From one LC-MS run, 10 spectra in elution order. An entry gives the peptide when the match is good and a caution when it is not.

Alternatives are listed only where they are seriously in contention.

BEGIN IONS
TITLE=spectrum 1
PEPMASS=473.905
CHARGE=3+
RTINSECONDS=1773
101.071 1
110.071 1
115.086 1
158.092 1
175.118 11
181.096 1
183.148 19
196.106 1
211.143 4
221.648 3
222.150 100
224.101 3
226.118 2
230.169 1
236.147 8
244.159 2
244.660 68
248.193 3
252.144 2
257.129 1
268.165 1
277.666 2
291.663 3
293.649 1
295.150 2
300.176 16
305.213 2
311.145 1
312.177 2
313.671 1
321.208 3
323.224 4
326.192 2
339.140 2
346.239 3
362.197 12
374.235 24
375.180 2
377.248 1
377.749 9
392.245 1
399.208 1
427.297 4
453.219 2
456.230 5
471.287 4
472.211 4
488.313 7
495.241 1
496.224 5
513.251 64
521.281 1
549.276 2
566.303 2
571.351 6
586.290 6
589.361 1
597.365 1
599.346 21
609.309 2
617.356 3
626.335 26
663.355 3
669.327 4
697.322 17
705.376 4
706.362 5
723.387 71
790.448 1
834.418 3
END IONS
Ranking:
1) [TMTpro]-S[Phospho]PQPLGGSHR (confident, 99%)
Intensity explained: 50%; Precursor neutral mass: 1418.693 Da
Matched peaks: 175.118 is y1+ +R; 312.177 is y2+ +H; 399.208 is y3+ +S; 456.230 is y4+ +G; 513.251 is y5+ +G; 257.129 is y5++; 626.335 is y6+ +L; 313.671 is y6++; 723.387 is y7+ +P; 362.197 is y7++; 472.211 is b1+ +[TMTpro]-S[Phospho]; 697.322 is b3+ +PQ; 158.092 is y1-NH3+; 295.150 is y2-NH3+; 495.241 is y5-H2O+; 496.224 is y5-NH3+; 609.309 is y6-NH3+; 705.376 is y7-H2O+; 706.362 is y7-NH3+; 834.418 is y8-NH3+; 471.287 is b2-H3PO4+; 599.346 is b3-H3PO4+; 669.327 is a3+; 183.148 is internal PL-CO; 211.143 is internal PL; 226.118 is internal PQ; 268.165 is internal PLG; 339.140 is internal GGSH; 549.276 is internal PLGGSH; 101.071 is immonium Q; 110.071 is immonium H; 305.213 is whole tag

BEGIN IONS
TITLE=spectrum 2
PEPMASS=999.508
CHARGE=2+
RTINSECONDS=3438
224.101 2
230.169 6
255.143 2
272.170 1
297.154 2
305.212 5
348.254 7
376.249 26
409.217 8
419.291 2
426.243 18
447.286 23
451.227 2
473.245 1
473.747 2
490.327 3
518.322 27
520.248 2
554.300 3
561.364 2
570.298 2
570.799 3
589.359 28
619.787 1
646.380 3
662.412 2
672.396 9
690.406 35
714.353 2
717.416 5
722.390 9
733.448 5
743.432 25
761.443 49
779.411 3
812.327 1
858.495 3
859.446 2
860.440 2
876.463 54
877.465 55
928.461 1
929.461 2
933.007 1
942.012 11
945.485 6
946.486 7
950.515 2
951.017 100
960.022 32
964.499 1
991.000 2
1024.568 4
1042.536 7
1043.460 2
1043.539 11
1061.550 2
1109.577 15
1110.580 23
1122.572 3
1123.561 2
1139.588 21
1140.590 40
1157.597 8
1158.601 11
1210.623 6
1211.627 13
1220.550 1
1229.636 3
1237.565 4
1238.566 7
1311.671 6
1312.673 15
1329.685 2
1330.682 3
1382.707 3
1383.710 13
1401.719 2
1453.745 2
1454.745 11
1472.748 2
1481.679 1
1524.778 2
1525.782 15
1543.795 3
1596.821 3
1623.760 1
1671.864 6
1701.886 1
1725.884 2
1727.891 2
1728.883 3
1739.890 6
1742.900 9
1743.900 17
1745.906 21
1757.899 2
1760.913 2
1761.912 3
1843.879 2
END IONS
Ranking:
1) [TMTpro]-AAAATAPPS[Phospho]PGPAQPGPR (confident, 99%)
Intensity explained: 51%; Precursor neutral mass: 1997.001 Da
Matched peaks: 272.170 is y2+ +PR; 426.243 is y4+ +PG; 554.300 is y5+ +Q; 722.390 is y7+ +PA; 779.411 is y8+ +G; 876.463 is y9+ +P; 1043.460 is y10+ +S[Phospho]; 1237.565 is y12+ +PP; 376.249 is b1+ +[TMTpro]-A; 447.286 is b2+ +A; 518.322 is b3+ +A; 589.359 is b4+ +A; 690.406 is b5+ +T; 761.443 is b6+ +A; 858.495 is b7+ +P; 255.143 is y2-NH3+; 409.217 is y4-NH3+; 945.485 is y10-H3PO4+; 473.245 is y10-H3PO4++; 1042.536 is y11-H3PO4+; 1139.588 is y12-H3PO4+; 570.298 is y12-H3PO4++; 1210.623 is y13-H3PO4+; 1311.671 is y14-H3PO4+; 1382.707 is y15-H3PO4+; 1453.745 is y16-H3PO4+; 1524.778 is y17-H3PO4+; 672.396 is b5-H2O+; 743.432 is b6-H2O+; 1024.568 is b9-H3PO4+; 348.254 is a1+; 419.291 is a2+; 490.327 is a3+; 561.364 is a4+; 662.412 is a5+; 733.448 is a6+; 950.515 is parent-H3PO4++; 297.154 is internal PAQ; 451.227 is internal PGPAQ; 305.212 is whole tag; 570.799 is y12-H3PO4++ 13C; 877.465 is y9+ 13C; 946.486 is y10-H3PO4+ 13C

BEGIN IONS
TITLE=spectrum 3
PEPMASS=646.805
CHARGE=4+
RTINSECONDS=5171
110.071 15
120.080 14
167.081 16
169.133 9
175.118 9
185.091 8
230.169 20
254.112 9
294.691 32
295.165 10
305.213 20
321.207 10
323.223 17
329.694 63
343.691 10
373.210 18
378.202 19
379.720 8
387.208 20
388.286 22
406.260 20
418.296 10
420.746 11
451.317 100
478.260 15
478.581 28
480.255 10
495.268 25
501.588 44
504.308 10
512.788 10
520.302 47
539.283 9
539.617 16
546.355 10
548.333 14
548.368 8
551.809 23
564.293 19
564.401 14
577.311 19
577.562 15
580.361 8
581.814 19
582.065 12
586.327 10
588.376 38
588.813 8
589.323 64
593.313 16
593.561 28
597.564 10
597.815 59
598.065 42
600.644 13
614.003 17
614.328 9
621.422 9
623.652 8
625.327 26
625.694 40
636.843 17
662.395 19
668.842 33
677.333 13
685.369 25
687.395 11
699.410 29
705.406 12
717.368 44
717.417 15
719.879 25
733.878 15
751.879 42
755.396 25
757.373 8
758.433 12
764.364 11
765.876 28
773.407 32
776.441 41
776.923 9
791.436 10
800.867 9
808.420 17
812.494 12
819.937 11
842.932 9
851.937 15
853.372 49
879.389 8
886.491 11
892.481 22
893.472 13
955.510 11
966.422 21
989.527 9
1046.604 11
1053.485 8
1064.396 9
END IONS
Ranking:
1) [TMTpro]-TNS[Phospho]PSIS[Phospho]PSM[Oxidation]LSNAEHK[TMTpro] (confident, 99%)
Intensity explained: 40%; Precursor neutral mass: 2583.191 Da
Matched peaks: 451.317 is y1+ +K[TMTpro]; 588.376 is y2+ +H; 294.691 is y2++; 717.417 is y3+ +E; 989.527 is y6+ +SNA; 495.268 is y6++; 551.809 is y7++ +L; 625.327 is y8++ +M[Oxidation]; 668.842 is y9++ +S; 717.368 is y10++ +P; 478.581 is y10+++; 800.867 is y11++ +S[Phospho]; 406.260 is b1+ +[TMTpro]-T; 520.302 is b2+ +N; 699.410 is y3-H2O+; 636.843 is y9-CH4SO++; 685.369 is y10-CH4SO++; 751.879 is y11-H3PO4++; 808.420 is y12-H3PO4++; 851.937 is y13-H3PO4++; 589.323 is b3-H3PO4+; 773.407 is b5-H3PO4+; 853.372 is b5-H2O+; 886.491 is b6-H3PO4+; 1053.485 is b7-H3PO4+; 110.071 is immonium H; 305.213 is whole tag

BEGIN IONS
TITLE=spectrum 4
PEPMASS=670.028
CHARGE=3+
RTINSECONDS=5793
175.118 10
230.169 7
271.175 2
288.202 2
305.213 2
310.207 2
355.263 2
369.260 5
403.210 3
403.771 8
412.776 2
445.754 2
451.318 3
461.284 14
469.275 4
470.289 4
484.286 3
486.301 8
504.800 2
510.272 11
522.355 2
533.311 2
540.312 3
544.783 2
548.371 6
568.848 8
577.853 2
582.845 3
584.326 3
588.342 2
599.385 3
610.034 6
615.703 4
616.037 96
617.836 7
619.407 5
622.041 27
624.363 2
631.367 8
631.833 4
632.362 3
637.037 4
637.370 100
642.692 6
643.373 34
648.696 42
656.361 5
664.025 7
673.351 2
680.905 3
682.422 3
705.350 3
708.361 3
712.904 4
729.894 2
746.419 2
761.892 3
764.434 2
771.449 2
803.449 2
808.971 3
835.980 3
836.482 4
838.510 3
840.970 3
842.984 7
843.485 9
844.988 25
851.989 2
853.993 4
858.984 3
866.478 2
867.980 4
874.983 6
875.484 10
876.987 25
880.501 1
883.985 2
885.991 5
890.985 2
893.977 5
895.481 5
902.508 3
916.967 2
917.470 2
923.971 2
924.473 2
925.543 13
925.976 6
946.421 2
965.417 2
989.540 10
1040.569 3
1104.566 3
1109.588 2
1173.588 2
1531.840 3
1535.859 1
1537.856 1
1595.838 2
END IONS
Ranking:
1) [TMTpro]-K[TMTpro]S[Phospho]DSGVM[Oxidation]LPTLR (confident, 99%)
Intensity explained: 40%; Precursor neutral mass: 2007.062 Da
Matched peaks: 175.118 is y1+ +R; 288.202 is y2+ +L; 486.301 is y4+ +PT; 599.385 is y5+ +L; 746.419 is y6+ +M[Oxidation]; 902.508 is y8+ +GV; 989.540 is y9+ +S; 1104.566 is y10+ +D; 369.260 is b1++ +[TMTpro]-K[TMTpro]; 510.272 is b3++ +S[Phospho]D; 631.833 is b6++ +SGV; 705.350 is b7++ +M[Oxidation]; 761.892 is b8++ +L; 271.175 is y2-NH3+; 469.275 is y4-NH3+; 682.422 is y6-CH4SO+; 838.510 is y8-CH4SO+; 925.543 is y9-CH4SO+; 1040.569 is y10-CH4SO+; 1173.588 is y11-H3PO4+; 403.771 is b2-H3PO4++; 461.284 is b3-H3PO4++; 504.800 is b4-H3PO4++; 544.783 is b4-H2O++; 533.311 is b5-H3PO4++; 582.845 is b6-H3PO4++; 656.361 is b7-H3PO4++; 712.904 is b8-H3PO4++; 637.370 is parent-H3PO4+++; 648.696 is parent-CH4SO+++; 664.025 is parent-H2O+++; 305.213 is whole tag

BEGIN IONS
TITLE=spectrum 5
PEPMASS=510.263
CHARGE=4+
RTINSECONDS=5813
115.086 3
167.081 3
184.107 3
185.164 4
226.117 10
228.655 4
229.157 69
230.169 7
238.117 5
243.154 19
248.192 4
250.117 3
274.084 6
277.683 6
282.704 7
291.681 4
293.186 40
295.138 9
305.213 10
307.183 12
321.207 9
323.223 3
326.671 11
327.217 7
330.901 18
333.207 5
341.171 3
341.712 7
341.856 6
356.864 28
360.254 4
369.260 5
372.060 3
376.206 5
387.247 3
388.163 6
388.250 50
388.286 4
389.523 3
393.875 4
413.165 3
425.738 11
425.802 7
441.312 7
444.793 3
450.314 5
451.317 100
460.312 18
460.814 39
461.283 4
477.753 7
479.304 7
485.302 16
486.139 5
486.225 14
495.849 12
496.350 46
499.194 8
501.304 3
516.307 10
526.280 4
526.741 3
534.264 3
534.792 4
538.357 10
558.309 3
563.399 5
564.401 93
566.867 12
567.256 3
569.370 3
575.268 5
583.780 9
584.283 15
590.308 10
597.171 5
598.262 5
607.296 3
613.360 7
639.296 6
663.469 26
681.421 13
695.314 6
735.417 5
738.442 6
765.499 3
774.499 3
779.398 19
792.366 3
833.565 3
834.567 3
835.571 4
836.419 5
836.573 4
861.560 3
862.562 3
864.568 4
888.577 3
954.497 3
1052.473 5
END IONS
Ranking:
1) [TMTpro]-T[Phospho]PPVGM[Oxidation]S[Phospho]PQVLK[TMTpro] (confident, 99%)
Intensity explained: 31%; Precursor neutral mass: 2037.023 Da
Matched peaks: 451.317 is y1+ +K[TMTpro]; 564.401 is y2+ +L; 282.704 is y2++; 663.469 is y3+ +V; 888.577 is y5+ +PQ; 444.793 is y5++; 486.225 is b1+ +[TMTpro]-T[Phospho]; 779.398 is b4+ +PPV; 836.419 is b5+ +G; 774.499 is y4-NH3+; 479.304 is y6-H3PO4++; 485.302 is b2-H3PO4+; 681.421 is b4-H3PO4+; 738.442 is b5-H3PO4+; 1052.473 is b7-H3PO4+; 372.060 is internal GM[Oxidation]S[Phospho]; 305.213 is whole tag

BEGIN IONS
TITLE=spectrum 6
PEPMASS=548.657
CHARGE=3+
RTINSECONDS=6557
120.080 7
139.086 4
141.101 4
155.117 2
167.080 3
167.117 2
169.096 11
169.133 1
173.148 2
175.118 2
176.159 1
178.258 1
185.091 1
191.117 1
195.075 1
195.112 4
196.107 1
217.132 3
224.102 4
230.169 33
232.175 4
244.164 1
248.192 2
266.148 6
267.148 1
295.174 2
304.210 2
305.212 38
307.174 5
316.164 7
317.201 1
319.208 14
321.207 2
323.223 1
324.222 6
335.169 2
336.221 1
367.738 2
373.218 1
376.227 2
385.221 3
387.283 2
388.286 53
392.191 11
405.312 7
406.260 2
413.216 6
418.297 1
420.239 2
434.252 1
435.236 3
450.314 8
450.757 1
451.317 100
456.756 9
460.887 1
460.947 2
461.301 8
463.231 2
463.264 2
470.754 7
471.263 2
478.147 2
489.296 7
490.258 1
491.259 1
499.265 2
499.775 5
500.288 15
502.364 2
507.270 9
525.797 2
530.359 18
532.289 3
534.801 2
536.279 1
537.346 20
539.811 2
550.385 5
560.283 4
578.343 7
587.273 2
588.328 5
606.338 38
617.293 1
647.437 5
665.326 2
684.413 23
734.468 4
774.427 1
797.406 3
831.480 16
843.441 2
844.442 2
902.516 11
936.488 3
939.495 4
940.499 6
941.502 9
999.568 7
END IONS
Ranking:
1) [TMTpro]-TT[Phospho]PLLSPVK[TMTpro] (confident, 98%)
Intensity explained: 26%; Precursor neutral mass: 1642.949 Da
Matched peaks: 451.317 is y1+ +K[TMTpro]; 550.385 is y2+ +V; 647.437 is y3+ +P; 324.222 is y3++; 734.468 is y4+ +S; 367.738 is y4++; 406.260 is b1+ +[TMTpro]-T; 587.273 is b2+ +T[Phospho]; 797.406 is b4+ +PL; 489.296 is b2-H3PO4+; 305.212 is whole tag

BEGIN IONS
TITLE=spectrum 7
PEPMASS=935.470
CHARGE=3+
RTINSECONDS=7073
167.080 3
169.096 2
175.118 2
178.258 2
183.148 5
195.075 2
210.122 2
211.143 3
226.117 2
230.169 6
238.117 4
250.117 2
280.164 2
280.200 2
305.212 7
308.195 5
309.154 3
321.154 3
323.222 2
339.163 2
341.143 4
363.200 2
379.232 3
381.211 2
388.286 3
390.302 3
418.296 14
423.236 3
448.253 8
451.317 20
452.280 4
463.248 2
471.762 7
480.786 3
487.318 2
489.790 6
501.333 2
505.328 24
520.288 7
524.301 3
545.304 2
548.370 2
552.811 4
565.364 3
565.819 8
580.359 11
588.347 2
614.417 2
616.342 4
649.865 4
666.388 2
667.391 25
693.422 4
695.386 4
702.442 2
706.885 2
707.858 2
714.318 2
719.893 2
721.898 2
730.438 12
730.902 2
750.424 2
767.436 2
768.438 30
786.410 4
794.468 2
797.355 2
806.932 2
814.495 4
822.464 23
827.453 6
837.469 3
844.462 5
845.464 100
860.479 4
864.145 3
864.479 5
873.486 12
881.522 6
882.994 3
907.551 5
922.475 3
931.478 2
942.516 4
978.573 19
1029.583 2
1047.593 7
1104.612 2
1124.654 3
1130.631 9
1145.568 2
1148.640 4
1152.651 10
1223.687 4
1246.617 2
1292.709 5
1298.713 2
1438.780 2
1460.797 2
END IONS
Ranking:
1) [TMTpro]-LSPQDPPLAS[Phospho]PATS[Phospho]PLTSEK[TMTpro] (confident, 99%)
Intensity explained: 62%; Precursor neutral mass: 2803.388 Da
Matched peaks: 451.317 is y1+ +K[TMTpro]; 580.359 is y2+ +E; 667.391 is y3+ +S; 768.438 is y4+ +T; 881.522 is y5+ +L; 978.573 is y6+ +P; 489.790 is y6++; 1145.568 is y7+ +S[Phospho]; 1246.617 is y8+ +T; 707.858 is y10++ +PA; 418.296 is b1+ +[TMTpro]-L; 505.328 is b2+ +S; 730.438 is b4+ +PQ; 845.464 is b5+ +D; 942.516 is b6+ +P; 1152.651 is b8+ +PL; 1223.687 is b9+ +A; 750.424 is y4-H2O+; 480.786 is y6-H2O++; 1047.593 is y7-H3PO4+; 524.301 is y7-H3PO4++; 1148.640 is y8-H3PO4+; 931.478 is y15-H3PO4++; 487.318 is b2-H2O+; 827.453 is b5-H2O+; 1292.709 is b10-H3PO4+; 1460.797 is b12-H3PO4+; 390.302 is a1+; 702.442 is a4+; 1124.654 is a8+; 169.096 is internal PA; 183.148 is internal PL-CO; 211.143 is internal PL; 226.117 is internal PQ; 308.195 is internal PPL; 341.143 is internal PQD; 379.232 is internal PPLA; 305.212 is whole tag

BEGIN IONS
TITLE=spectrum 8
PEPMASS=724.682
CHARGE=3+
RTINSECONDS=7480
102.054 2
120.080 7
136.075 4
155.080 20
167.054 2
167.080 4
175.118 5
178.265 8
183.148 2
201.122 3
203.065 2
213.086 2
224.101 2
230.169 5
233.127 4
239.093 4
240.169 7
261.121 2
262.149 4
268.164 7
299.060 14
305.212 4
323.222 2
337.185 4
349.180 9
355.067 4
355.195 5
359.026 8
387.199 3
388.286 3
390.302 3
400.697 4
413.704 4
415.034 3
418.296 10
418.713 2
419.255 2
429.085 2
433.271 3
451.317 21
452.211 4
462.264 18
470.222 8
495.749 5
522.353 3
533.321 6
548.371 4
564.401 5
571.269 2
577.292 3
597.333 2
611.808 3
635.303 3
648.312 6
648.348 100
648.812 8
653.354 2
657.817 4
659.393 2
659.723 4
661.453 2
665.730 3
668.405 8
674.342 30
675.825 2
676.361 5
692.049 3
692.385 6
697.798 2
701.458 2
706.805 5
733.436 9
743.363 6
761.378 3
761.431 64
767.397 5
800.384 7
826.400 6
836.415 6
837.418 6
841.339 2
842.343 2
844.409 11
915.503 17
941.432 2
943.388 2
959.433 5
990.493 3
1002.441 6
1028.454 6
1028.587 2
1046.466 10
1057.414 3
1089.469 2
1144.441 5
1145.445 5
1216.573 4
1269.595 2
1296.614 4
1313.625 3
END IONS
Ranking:
1) [TMTpro]-IDDIPGLSDTS[Phospho]PDLSSR (fairly confident, 95%)
Intensity explained: 57%; Precursor neutral mass: 2171.024 Da
Matched peaks: 175.118 is y1+ +R; 262.149 is y2+ +S; 349.180 is y3+ +S; 462.264 is y4+ +L; 577.292 is y5+ +D; 674.342 is y6+ +P; 841.339 is y7+ +S[Phospho]; 1057.414 is y9+ +DT; 1144.441 is y10+ +S; 418.296 is b1+ +[TMTpro]-I; 533.321 is b2+ +D; 648.348 is b3+ +D; 761.431 is b4+ +I; 915.503 is b6+ +PG; 1028.587 is b7+ +L; 743.363 is y7-H3PO4+; 844.409 is y8-H3PO4+; 959.433 is y9-H3PO4+; 1046.466 is y10-H3PO4+; 1216.573 is y12-H3PO4+; 1313.625 is y13-H3PO4+; 390.302 is a1+; 733.436 is a4+; 155.080 is internal PG; 201.122 is internal LS; 203.065 is internal SD; 213.086 is internal PD; 268.164 is internal IPG; 355.195 is internal PGLS; 470.222 is internal PGLSD; 571.269 is internal PGLSDT; 305.212 is whole tag; 842.343 is y7+ 13C; 1145.445 is y10+ 13C

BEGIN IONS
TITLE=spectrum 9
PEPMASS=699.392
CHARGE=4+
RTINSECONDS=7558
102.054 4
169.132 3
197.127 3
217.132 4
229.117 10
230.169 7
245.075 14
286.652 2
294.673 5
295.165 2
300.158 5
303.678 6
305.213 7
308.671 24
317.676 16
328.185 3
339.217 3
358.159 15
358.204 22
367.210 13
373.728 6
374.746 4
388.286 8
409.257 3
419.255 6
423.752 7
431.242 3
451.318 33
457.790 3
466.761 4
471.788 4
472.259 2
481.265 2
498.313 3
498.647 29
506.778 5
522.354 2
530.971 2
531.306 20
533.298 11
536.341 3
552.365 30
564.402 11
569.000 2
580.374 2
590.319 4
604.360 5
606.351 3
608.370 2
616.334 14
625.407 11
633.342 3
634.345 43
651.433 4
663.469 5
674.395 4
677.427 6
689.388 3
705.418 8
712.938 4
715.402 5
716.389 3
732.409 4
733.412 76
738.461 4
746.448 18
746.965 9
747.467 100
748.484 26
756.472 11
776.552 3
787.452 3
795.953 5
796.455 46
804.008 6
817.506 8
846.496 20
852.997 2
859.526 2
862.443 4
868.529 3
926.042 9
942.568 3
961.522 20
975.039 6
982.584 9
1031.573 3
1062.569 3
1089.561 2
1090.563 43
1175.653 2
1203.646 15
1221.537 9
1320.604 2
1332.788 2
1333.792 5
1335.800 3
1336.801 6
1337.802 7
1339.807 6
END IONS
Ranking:
1) [TMTpro]-NNTVIDELPFK[TMTpro]S[Phospho]PVTK[TMTpro] (confident, 99%)
Intensity explained: 67%; Precursor neutral mass: 2793.539 Da
Matched peaks: 451.318 is y1+ +K[TMTpro]; 552.365 is y2+ +T; 651.433 is y3+ +V; 748.484 is y4+ +P; 374.746 is y4++; 674.395 is y6++ +K[TMTpro]S[Phospho]; 796.455 is y8++ +PF; 531.306 is y8+++; 852.997 is y9++ +L; 569.000 is y9+++; 975.039 is y11++ +DE; 1031.573 is y12++ +I; 419.255 is b1+ +[TMTpro]-N; 533.298 is b2+ +N; 634.345 is b3+ +T; 733.412 is b4+ +V; 846.496 is b5+ +I; 961.522 is b6+ +D; 1090.563 is b7+ +E; 1203.646 is b8+ +L; 817.506 is y5-H3PO4+; 409.257 is y5-H3PO4++; 625.407 is y6-H3PO4++; 747.467 is y8-H3PO4++; 787.452 is y8-H2O++; 804.008 is y9-H3PO4++; 868.529 is y10-H3PO4++; 926.042 is y11-H3PO4++; 982.584 is y12-H3PO4++; 616.334 is b3-H2O+; 715.402 is b4-H2O+; 716.389 is b4-NH3+; 606.351 is a3+; 705.418 is a4+; 1062.569 is a7+; 1175.653 is a8+; 169.132 is internal PV-CO; 197.127 is internal PV; 229.117 is internal ID; 245.075 is internal DE; 328.185 is internal VID; 358.159 is internal IDE; 580.374 is internal FK[TMTpro]; 677.427 is internal PFK[TMTpro]; 102.054 is immonium E; 305.213 is whole tag

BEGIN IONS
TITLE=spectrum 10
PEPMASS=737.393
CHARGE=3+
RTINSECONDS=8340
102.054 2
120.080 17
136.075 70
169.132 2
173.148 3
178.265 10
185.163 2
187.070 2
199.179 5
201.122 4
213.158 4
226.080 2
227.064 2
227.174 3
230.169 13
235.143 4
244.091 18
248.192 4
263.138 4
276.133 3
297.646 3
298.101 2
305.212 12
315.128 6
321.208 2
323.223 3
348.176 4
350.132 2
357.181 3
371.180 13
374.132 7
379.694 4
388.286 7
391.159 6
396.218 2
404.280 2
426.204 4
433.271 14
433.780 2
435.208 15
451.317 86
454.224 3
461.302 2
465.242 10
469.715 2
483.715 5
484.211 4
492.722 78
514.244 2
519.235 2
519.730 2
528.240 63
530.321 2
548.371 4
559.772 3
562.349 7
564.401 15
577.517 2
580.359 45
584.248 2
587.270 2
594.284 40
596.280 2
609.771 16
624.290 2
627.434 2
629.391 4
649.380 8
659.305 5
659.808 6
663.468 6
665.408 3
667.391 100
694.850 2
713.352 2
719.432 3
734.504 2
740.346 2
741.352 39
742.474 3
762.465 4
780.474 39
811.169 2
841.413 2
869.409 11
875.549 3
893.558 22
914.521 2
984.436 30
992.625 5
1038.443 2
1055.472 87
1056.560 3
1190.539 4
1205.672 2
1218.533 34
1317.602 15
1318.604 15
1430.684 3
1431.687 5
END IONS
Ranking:
1) [TMTpro]-FENGT[Phospho]WVVLTDLK[TMTpro] (tentative, 40%)
Precursor neutral mass: 2209.157 Da
Matched peaks: 451.317 is y1+ +K[TMTpro]; 564.401 is y2+ +L; 780.474 is y4+ +TD; 893.558 is y5+ +L; 992.625 is y6+ +V; 1218.533 is b7+; 1317.602 is b8+ +V; 1430.684 is b9+ +L; 762.465 is y4-H2O+; 875.549 is y5-H2O+; 102.054 is immonium E; 120.080 is immonium F; 305.212 is whole tag; 1318.604 is b8+ 13C

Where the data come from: Sample details: fraction: 5. The digest was prepared with trypsin. MS2 fragmentation method: HCD.